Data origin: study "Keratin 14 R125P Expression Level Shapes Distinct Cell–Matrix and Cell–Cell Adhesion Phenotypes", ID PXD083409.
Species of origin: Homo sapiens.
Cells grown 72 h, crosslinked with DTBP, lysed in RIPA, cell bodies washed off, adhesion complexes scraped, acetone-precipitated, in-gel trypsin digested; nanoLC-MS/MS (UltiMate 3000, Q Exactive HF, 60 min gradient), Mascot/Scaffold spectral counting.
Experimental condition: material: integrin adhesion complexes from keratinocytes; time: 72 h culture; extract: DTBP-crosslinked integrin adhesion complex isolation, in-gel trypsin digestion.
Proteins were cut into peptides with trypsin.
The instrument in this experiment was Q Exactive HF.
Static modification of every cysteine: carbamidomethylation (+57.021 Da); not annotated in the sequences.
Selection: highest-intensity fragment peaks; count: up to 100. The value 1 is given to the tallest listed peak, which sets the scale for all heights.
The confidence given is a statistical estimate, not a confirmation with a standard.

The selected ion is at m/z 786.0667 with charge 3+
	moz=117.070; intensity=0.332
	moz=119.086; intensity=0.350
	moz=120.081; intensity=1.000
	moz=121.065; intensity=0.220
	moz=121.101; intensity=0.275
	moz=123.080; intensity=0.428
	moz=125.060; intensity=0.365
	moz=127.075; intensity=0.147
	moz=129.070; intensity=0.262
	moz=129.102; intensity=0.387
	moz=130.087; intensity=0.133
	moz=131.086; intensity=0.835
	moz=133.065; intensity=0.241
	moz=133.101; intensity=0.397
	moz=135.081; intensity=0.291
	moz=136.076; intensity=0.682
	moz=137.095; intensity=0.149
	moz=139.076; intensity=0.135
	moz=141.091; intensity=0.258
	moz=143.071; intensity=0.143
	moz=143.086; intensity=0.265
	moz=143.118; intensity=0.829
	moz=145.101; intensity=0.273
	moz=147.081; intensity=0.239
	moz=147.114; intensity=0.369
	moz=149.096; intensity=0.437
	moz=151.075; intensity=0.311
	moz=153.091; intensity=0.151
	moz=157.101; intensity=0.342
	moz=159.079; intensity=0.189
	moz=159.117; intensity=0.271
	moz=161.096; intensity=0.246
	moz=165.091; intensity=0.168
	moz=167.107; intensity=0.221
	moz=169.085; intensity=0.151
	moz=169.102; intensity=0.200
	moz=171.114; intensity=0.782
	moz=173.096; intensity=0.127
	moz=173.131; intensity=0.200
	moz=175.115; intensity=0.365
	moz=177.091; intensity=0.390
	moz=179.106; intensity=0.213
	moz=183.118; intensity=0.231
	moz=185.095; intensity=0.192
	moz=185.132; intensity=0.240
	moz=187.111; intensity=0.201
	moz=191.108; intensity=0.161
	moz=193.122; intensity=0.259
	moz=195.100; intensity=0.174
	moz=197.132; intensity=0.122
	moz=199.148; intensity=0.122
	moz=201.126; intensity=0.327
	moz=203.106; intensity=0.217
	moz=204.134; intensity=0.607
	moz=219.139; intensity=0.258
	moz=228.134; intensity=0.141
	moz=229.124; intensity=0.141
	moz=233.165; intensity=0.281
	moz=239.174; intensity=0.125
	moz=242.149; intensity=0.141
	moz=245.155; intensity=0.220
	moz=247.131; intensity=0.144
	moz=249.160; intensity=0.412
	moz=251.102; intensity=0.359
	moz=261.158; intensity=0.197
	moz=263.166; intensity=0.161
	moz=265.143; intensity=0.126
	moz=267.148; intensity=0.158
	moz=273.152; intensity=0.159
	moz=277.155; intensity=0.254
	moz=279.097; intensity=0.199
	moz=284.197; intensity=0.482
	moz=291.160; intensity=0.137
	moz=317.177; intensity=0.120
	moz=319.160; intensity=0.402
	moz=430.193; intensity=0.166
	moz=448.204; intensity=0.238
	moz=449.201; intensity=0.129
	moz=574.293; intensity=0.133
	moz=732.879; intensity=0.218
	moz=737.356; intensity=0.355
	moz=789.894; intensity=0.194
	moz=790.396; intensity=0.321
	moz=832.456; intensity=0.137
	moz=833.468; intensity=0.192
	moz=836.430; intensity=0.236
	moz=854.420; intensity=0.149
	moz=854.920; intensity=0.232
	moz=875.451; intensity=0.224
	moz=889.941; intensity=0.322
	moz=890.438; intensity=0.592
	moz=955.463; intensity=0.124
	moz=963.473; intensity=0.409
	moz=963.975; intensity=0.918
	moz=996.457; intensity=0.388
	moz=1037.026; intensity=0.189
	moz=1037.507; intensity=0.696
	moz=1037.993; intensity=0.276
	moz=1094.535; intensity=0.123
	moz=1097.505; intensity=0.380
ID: GLLFFAEN[Deamidated]GDRFISLNIEDGK (85%) or GLLFFAENGDRFISLN[Deamidated]IEDGK (5%)
Same sequence; the site is what is uncertain.
Chemical formula: C107H162N26O34; Explained intensity: 31%; Bond coverage: 11 of 20; Precursor neutral mass: 2355.178 Da
Fragment matches for the first candidate: 147.114 [y1] | 204.134 [y2] | 319.160 [y3] | 448.204 [y4] | 875.451 [y8] | 789.894 [y14^2] | 854.420 [y15^2] | 889.941 [y16^2] | 963.473 [y17^2] | 171.114 [b2] | 284.197 [b3] | 129.102 [y1-H2O] | 130.087 [y1-NH3] | 187.111 [y2-NH3] | 430.193 [y4-H2O] | 143.118 [a2] | 120.081 [F immonium] | 790.396 [y14^2+i] | 854.920 [y15^2+i] | 890.438 [y16^2+i] | 963.975 [y17^2+i]